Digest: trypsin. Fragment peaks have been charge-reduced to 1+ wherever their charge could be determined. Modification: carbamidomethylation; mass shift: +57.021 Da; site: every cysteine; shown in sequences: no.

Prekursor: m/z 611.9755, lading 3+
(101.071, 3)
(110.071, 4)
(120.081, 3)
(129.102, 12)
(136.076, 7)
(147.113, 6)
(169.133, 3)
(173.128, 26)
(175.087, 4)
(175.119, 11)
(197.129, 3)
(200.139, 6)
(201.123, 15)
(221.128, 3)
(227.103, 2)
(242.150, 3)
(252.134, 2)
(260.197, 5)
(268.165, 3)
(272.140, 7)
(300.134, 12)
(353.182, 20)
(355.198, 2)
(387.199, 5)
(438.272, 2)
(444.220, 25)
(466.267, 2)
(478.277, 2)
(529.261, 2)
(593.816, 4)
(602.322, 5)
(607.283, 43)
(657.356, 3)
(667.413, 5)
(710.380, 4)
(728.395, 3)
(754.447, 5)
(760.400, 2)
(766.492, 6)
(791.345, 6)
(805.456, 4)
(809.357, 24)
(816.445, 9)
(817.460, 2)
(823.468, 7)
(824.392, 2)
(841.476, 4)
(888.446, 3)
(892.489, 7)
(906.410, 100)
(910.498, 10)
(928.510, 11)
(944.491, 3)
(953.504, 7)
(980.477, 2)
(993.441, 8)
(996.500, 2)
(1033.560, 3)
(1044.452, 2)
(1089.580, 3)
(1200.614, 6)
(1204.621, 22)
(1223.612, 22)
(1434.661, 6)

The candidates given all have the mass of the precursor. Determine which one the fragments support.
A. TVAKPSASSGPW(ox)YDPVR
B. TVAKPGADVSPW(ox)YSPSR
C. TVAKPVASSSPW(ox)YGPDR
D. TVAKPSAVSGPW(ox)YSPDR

C, which is TVAKPVASSSPW(ox)YGPDR. The b and y ions that match come to 3 for A, 3 for B, 13 for C and 7 for D.

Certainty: probable
Assignments: 175.12 y1, 387.20 y3, 444.22 y4, 607.28 y5, 809.36 y6, 906.41 y7, 993.44 y8, 1434.66 y13, 201.12 b2, 667.41 b7, 754.45 b8, 841.48 b9, 928.51 b10, 791.35 y6-H2O, 823.47 b9-H2O, 910.50 b10-H2O, 173.13 a2, 169.13 internal PV-CO, 197.13 internal PV, 200.14 internal AK, 268.17 internal PVA, 272.14 internal PW(ox)-CO, 300.13 internal PW(ox), 355.20 internal PVAS, 529.26 internal PVASSS, 136.08 Imm-Y